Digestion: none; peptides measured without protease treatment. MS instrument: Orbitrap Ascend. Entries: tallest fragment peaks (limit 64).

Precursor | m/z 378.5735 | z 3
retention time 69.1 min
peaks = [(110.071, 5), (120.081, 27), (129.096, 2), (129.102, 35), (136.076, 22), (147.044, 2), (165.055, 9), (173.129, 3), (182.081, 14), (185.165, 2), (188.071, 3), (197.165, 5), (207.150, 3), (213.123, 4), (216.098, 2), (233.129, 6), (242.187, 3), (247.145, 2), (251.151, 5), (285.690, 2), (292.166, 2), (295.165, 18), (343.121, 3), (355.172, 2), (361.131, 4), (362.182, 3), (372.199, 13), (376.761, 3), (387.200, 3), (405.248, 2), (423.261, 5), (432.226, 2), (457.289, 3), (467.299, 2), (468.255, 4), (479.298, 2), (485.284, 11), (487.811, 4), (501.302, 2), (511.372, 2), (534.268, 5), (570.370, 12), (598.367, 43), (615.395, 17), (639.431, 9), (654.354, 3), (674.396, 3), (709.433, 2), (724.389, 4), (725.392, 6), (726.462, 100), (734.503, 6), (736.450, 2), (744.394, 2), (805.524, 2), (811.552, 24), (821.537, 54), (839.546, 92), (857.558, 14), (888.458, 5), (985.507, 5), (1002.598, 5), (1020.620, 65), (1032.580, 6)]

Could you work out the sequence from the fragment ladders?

Neutral mass 1132.699 Da (precursor m/z 378.5735, 3+).

y ladder as read from the C-terminus, with water plus a proton (19.018) as the base:
y1 182.081: +163.063 = Y
y2 295.165: +113.084 = L/I
y3 423.261: +128.096 = K
y ion 805.524: +382.263 = a gap, left open
y ion 1020.620: +215.096 = maybe N + T, or Q + S; order not shown
MH+ - last y ion: 113.09 = L/I

b series, read from the N-terminus, starting from a proton (1.007):
b ion 485.284: +484.277 = a gap, left open
b ion 598.367: +113.083 = L/I
b ion 839.546: +241.179 = maybe K + L/I; order not shown
Difference between MH+ less water and the last b ion: 276.15 = maybe L/I + Y; order not shown

Between the cleavages of b 485.284 and y 805.524, by the precursor mass: 156.09 = R
Between the cleavages of b 598.367 and y 423.261, by the precursor mass: 113.09 = L/I

These singly charged ions give only part of the sequence: L[215.096 Da]RLLKLY. Each L may be isoleucine.

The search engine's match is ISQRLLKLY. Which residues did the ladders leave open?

- SQ: calculated 215.091, observed 215.096
Its calculated mass is 1132.697 Da, and the precursor gives 1132.699.

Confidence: 99%
Identified fragments:
| m/z | ion |
|---|---|
| 839.546 | b7 |
| 1020.620 | y8 |
| 821.537 | b7-H2O |
| 598.367 | b5 |
| 811.552 | a7 |
| 136.076 | immonium Y |
| 295.165 | y2 |
| 182.081 | y1 |
| 372.199 | internal SQR |
| 570.370 | a5 |
| 485.284 | b4 |
| 423.261 | y3 |
| 468.255 | b4-NH3 |
| 173.129 | a2 |
| 457.289 | a4 |
| 242.187 | internal LK |
| 467.299 | y7²⁺ |
| 511.372 | internal RLLK |
| 805.524 | y6 |
| 405.248 | y3-H2O |
| 216.098 | internal SQ |